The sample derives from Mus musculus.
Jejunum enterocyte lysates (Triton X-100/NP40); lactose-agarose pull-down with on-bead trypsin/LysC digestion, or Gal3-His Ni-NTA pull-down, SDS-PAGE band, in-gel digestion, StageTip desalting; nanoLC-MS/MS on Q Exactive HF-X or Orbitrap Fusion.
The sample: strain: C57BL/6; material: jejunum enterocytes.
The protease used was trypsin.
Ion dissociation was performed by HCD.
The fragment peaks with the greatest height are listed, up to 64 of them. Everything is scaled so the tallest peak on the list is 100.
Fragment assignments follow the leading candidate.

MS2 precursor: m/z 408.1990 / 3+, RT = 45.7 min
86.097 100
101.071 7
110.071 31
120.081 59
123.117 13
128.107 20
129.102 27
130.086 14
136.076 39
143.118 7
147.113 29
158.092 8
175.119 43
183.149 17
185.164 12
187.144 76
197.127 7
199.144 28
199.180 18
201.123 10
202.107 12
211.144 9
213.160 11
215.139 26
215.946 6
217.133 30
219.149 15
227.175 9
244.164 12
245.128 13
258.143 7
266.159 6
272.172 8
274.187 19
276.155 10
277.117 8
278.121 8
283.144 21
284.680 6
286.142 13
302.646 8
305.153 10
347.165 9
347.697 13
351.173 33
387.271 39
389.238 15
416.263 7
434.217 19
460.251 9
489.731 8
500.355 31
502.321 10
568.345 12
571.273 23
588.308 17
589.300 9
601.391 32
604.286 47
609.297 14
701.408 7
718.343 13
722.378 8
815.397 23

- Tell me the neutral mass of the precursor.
  The value is 1221.575 Da, the product of (m/z − 1.00728) and 3.

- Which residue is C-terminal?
  It is arginine (R).

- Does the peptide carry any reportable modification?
  Affirmative: carbamidomethylation on C7.

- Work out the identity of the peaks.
  - immonium H, 110.071
- immonium F, 120.081
- immonium Y, 136.076
- y1-NH3+, 158.092
- y1+, 175.119
- a2+, 217.133
- b2+, 245.128
- y2+, 274.187
- y4++, 286.142
- y3+, 434.217
- y7++, 489.731
- y4+, 571.273
- y5+, 718.343
- y6+, 815.397

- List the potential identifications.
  {"PFYPFHC(cam)VR": "99%"}

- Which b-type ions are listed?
  b2.

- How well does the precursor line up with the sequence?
  Calculated m/z: 408.1991; error: -0.1 ppm.